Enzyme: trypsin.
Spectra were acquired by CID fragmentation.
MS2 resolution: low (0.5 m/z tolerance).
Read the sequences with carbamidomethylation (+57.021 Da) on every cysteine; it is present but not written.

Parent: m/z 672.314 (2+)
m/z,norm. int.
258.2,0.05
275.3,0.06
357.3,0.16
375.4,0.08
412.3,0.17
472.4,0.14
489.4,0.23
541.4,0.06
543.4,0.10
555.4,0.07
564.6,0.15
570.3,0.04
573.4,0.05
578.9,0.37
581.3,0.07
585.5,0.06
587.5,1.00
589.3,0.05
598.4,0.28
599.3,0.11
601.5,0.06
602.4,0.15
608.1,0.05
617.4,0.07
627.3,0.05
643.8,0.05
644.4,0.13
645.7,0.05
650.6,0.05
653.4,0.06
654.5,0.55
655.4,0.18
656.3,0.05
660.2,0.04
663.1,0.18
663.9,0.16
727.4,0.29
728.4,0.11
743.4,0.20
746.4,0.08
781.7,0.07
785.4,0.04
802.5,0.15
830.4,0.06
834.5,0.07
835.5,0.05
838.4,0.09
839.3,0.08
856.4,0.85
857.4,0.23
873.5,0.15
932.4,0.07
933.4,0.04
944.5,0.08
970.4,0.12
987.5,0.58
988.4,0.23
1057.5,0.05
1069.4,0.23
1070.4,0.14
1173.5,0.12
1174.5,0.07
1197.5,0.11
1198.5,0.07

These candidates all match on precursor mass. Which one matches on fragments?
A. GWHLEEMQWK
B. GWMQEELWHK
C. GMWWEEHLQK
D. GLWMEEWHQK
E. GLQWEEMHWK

Option D: GLWMEEWHQK. Matches (b and y ions) = 3 for A, 4 for B, 7 for C, 15 for D and 7 for E.

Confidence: 0.99
Peak assignments:
258.2 → y2-NH3
275.3 → y2
357.3 → b3
412.3 → y3
581.3 → y4-NH3
587.5 → y8++
589.3 → a5
598.4 → y4
617.4 → b5
643.8 → y9++
727.4 → y5
728.4 → y5 iso1
746.4 → b6
838.4 → y6-H2O
856.4 → y6
857.4 → y6 iso1
932.4 → b7
933.4 → b7 iso1
970.4 → y7-NH3
987.5 → y7
988.4 → y7 iso1
1069.4 → b8
1070.4 → b8 iso1
1173.5 → y8
1174.5 → y8 iso1
1197.5 → b9
1198.5 → b9 iso1